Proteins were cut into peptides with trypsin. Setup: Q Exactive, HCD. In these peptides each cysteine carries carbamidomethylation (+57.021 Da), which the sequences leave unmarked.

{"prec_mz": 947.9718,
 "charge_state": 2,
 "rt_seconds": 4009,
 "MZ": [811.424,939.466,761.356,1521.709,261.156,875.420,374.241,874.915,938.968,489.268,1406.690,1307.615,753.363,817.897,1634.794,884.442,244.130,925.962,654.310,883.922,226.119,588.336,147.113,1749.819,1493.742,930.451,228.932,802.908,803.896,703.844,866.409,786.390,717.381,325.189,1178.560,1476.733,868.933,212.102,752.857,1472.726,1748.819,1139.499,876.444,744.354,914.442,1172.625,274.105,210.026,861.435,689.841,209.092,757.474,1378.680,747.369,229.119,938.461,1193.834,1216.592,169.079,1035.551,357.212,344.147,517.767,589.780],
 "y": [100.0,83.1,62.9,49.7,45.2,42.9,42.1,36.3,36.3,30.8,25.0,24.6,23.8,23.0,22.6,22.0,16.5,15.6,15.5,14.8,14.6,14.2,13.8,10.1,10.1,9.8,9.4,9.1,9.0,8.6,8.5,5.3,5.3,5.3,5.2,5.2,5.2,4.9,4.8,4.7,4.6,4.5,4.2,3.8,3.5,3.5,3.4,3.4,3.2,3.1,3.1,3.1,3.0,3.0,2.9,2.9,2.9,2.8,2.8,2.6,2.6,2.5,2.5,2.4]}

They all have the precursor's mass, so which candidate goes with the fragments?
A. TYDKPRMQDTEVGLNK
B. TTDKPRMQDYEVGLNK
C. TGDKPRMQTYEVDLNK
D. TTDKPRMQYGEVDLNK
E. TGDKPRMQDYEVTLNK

Answer: C (TGDKPRMQTYEVDLNK).

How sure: 99%
Peak annotations:
811.424	y13^2+
939.466	p-17^2+
761.356	b13^2+
1521.709	b13
261.156	y2
875.420	b15^2+ isotope
374.241	y3
874.915	b15^2+
938.968	p-18^2+
489.268	y4
1406.690	b12
1307.615	b11
817.897	b14^2+
1634.794	b14
244.130	y2-17
654.310	b11^2+
588.336	y5
147.113	y1
1493.742	y12
802.908	y13-17^2+
703.844	b12^2+
866.409	b15-17^2+
786.390	b7
717.381	y6
1178.560	b10
1476.733	y12-17
868.933	y14^2+
1748.819	b15
914.442	b8
274.105	b3
689.841	y11-18^2+
1378.680	y11-18
747.369	y12^2+
229.119	int(EV)
357.212	y3-17
344.147	int(EVD)
589.780	b10^2+